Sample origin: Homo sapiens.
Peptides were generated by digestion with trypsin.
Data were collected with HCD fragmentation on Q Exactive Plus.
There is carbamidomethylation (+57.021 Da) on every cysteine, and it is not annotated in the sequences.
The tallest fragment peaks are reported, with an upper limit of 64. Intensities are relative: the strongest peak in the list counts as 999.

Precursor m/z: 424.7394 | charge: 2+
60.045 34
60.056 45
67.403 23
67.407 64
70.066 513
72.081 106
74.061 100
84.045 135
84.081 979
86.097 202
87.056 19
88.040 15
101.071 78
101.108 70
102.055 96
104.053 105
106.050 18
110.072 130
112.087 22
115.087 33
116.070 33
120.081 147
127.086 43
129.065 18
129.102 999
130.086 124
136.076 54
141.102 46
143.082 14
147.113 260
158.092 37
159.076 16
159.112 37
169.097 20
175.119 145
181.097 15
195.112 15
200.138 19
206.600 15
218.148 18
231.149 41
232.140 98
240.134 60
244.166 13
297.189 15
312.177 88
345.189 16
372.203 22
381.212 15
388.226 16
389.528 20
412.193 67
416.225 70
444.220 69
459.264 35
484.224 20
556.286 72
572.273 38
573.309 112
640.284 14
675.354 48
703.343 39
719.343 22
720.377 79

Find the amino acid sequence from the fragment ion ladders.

At charge 2+, a precursor m/z of 424.7394 gives a neutral mass of 847.464 Da.

y series, read from the C-terminus, beginning at water plus a proton (19.018):
y1 175.119: +156.101 = R
y? 388.226: +213.107 = a gap that may be G + R, or N + V (this step gives no order)
y? 459.264: +71.038 = A
y? 573.309: +114.045 = N
y? 720.377: +147.068 = F
From the final y ion to the whole peptide (MH+): 128.09 = K

These singly charged ions give only part of the sequence: KFNA<213.107>R.

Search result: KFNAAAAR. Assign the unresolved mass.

AAA accounts for the 213.107 gap (calc. 213.111).
The peptide's calculated mass is 847.466 Da.

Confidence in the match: 99%
Identified fragments: [(84.081, "Imm-K-NH3"), (87.056, "Imm-N"), (101.108, "a1"), (112.087, "Imm-R-NH3"), (120.081, "Imm-F"), (158.092, "y1-NH3"), (175.119, "y1"), (372.203, "b3-H2O"), (388.226, "y4"), (416.225, "precursor-NH3 2+"), (444.220, "b4-NH3"), (459.264, "y5"), (556.286, "y6-NH3"), (573.309, "y6"), (703.343, "y7-NH3"), (720.377, "y7")]